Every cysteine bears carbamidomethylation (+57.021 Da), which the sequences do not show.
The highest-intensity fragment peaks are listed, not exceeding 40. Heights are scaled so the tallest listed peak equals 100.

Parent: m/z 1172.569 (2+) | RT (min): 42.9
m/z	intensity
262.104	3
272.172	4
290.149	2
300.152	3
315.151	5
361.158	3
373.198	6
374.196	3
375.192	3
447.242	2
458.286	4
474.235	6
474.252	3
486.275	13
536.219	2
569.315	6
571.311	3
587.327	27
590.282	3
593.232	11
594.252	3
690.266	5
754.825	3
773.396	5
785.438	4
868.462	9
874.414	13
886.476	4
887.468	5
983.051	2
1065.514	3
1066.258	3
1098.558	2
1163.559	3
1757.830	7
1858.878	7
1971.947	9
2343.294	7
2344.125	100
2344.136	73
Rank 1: CVLITPTTPDPQFPAIGMDDR (0.99)
Modified residues: only the fixed ones; Theoretical neutral mass: 2343.1239 Da; Matched intensity: 54%; Bond coverage: 10 of 20; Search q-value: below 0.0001; From protein: LacI-family transcriptional regulator (CCNA_01020, A0A0H3C5A4); Location: 143-163; Organism: Caulobacter vibrioides; Order not fixed by the main ion series: C1-L3, P6-T7, P9-D10, P11-F13, P14-I16, M18-D19, D20-R21
Annotated peaks: 290.149 y2; 373.198 b3; 458.286 a4; 486.275 b4; 536.219 y4; 569.315 b5-18; 587.327 b5; 593.232 y5; 785.438 b7; 868.462 b8-18; 874.414 y8; 886.476 b8; 1098.558 b10; 1163.559 precursor-18^2; 1757.830 y16; 1858.878 y17; 1971.947 y18; 2344.136 precursor

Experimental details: Organism(s): Caulobacter vibrioides NA1000. The sample: strain: NA1000; material: whole cells. The enzyme used for digestion was trypsin. The spectra were recorded on timsTOF Pro.